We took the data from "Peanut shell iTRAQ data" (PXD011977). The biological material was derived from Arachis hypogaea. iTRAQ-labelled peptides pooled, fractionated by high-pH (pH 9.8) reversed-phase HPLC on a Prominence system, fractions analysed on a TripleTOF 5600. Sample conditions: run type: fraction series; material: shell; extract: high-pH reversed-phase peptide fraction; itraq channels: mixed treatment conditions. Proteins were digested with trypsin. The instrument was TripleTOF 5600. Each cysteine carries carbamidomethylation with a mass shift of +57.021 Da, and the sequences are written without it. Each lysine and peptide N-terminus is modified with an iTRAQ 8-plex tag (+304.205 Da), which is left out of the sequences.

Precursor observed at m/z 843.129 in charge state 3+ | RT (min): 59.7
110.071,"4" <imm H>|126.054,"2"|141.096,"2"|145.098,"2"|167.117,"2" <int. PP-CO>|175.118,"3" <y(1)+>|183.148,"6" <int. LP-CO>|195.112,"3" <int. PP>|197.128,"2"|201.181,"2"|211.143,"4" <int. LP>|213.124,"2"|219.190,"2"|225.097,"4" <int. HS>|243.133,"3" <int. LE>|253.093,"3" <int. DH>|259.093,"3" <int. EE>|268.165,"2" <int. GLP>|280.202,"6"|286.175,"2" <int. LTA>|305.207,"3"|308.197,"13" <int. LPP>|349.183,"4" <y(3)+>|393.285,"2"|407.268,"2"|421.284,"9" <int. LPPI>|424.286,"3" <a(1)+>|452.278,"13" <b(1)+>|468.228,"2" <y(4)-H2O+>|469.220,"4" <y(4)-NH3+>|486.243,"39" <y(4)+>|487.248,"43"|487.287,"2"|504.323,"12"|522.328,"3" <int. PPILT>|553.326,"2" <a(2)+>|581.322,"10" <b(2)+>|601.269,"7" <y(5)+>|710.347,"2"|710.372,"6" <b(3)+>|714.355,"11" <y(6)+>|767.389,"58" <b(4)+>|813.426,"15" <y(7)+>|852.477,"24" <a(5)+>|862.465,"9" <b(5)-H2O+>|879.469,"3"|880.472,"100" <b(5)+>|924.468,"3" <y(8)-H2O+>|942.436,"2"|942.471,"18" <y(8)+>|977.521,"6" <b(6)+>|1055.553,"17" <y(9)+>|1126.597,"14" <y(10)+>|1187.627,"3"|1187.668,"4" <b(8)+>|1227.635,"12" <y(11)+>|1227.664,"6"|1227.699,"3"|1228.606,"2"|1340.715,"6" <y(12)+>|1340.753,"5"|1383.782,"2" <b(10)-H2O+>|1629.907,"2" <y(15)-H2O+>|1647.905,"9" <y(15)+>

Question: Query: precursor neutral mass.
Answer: 2526.365 Da, i.e. (m/z − 1.00728) × 3.

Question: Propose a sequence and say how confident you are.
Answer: FEEGLPPILTALEVLDHSSR
Chance of being right: 99%

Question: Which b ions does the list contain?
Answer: b1, b2, b3, b4, b5, b6 and b8.

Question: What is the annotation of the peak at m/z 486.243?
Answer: It is y(4)+ at m/z 486.243: the last 4 residues (HSSR), charge 1+.